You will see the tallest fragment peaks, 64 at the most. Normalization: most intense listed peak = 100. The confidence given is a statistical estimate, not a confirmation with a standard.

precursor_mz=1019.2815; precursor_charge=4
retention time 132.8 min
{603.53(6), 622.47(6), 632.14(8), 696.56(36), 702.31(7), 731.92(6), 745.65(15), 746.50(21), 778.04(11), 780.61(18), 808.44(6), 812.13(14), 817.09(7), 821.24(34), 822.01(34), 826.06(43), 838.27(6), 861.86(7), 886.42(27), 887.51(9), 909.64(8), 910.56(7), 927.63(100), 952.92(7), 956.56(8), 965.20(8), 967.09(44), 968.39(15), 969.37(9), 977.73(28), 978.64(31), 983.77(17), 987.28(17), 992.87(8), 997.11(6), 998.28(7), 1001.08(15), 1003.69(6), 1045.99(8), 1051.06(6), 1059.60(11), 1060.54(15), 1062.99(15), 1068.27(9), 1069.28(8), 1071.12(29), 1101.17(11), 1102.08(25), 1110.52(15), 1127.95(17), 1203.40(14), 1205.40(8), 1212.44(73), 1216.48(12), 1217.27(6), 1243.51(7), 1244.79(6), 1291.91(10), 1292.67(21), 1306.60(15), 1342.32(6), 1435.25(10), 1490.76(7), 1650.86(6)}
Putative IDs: {"[+229.1629]-AFQYVETHGEVC[+57.0215]PANWTPDSPTIK[+229.1629]PSPAASK[+229.1629] picked at isotope +1": "moderate, 65%", "[+229.1629]-AFQYVETHGEVC[+57.0215]PAN[+0.9840]WTPDSPTIK[+229.1629]PSPAASK[+229.1629]": "very low, 20%"}
Deamidation and a 13C precursor both add about 1 Da.
Neutral mass: 4073.097 Da (M+1 peak)
Annotation, taking the likeliest candidate:
{603.53(6) [b8++], 622.47(6) [y8++], 632.14(8) [b9++], 696.56(36) [b10++], 702.31(7) [y5], 731.92(6) [n/a], 745.65(15) [n/a], 746.50(21) [n/a], 778.04(11) [y11++], 780.61(18) [n/a], 808.44(6) [n/a], 812.13(14) [n/a], 817.09(7) [n/a], 821.24(34) [n/a], 822.01(34) [n/a], 826.06(43) [b12++], 838.27(6) [n/a], 861.86(7) [y20+++], 886.42(27) [y7], 887.51(9) [y7 13C], 909.64(8) [n/a], 910.56(7) [n/a], 927.63(100) [y14++], 952.92(7) [n/a], 956.56(8) [n/a], 965.20(8) [n/a], 967.09(44) [b15++], 968.39(15) [n/a], 969.37(9) [n/a], 977.73(28) [n/a], 978.64(31) [n/a], 983.77(17) [n/a], 987.28(17) [n/a], 992.87(8) [n/a], 997.11(6) [n/a], 998.28(7) [n/a], 1001.08(15) [n/a], 1003.69(6) [n/a], 1045.99(8) [n/a], 1051.06(6) [b16-H2O++], 1059.60(11) [n/a], 1060.54(15) [n/a], 1062.99(15) [n/a], 1068.27(9) [n/a], 1069.28(8) [n/a], 1071.12(29) [y16++], 1101.17(11) [n/a], 1102.08(25) [n/a], 1110.52(15) [b17++], 1127.95(17) [y17++], 1203.40(14) [y19-H2O++ or y29-H2O+++], 1205.40(8) [n/a], 1212.44(73) [y19++], 1216.48(12) [b19++], 1217.27(6) [n/a], 1243.51(7) [n/a], 1244.79(6) [n/a], 1291.91(10) [n/a], 1292.67(21) [y20++], 1306.60(15) [n/a], 1342.32(6) [n/a], 1435.25(10) [y23++], 1490.76(7) [b11], 1650.86(6) [b12]}

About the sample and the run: Sample origin: Homo sapiens. Recorded for this sample: run type: fraction series; material: hiPSC-derived pancreatic endocrine cells and adult pancreatic islets (mixed in TMT pool); extract: basic pH reversed-phase peptide fraction. Digestion was done with trypsin. Note that the data were acquired on Orbitrap Fusion with CID fragmentation. MS2 resolution: low (0.5 m/z tolerance).